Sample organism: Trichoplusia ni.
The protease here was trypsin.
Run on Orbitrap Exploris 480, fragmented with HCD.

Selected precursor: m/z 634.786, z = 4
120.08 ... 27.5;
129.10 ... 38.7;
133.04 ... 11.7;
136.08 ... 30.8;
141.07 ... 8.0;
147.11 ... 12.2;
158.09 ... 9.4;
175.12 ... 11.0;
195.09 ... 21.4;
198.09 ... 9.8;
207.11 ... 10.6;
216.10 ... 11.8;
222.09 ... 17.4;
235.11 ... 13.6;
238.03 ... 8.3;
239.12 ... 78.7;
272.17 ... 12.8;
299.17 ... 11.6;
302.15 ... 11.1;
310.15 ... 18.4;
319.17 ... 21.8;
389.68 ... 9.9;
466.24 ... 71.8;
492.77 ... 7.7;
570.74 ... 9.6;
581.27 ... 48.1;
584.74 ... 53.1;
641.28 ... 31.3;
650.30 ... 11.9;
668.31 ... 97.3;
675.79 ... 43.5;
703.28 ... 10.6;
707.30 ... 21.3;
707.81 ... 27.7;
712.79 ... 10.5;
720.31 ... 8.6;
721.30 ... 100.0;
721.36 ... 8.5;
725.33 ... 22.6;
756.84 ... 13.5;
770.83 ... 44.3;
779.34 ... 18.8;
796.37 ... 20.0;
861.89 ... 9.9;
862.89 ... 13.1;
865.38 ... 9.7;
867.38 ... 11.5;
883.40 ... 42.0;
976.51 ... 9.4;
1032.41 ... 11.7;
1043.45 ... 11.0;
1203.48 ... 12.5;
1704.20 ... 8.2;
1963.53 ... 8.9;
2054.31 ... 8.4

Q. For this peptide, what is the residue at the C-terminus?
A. Arginine [R].

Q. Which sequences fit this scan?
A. THADDYNVDHIC(cam)VLSQSDFSGR, 0.99

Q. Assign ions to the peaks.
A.
ion	m/z
immonium F	120.08
immonium C(cam)	133.04
immonium Y	136.08
y1-17	158.09
y1	175.12
internal SQ-18	198.09
internal FS-28	207.11
internal SQ	216.10
internal FS	235.11
b2	239.12
y3-17	302.15
b3	310.15
y3	319.17
y7-18(2+)	389.68
y4	466.24
y5	581.27
b10(2+)	584.74
b11(2+)	641.28
y6-18	650.30
y6	668.31
b6	703.28
b12-17(2+)	712.79
b12(2+)	721.30
b13(2+)	770.83
y7-17	779.34
y7	796.37
b15-18(2+)	861.89
y8-18	865.38
y8	883.40

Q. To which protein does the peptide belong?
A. Rho GTPase-activating protein 190 isoform X1 (LOC113498072, A0A7E5VZJ4), residues 44 to 65.

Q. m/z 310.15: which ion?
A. The ion observed at m/z 310.15 is b3. It represents the first 3 residues (THA), charge 1+.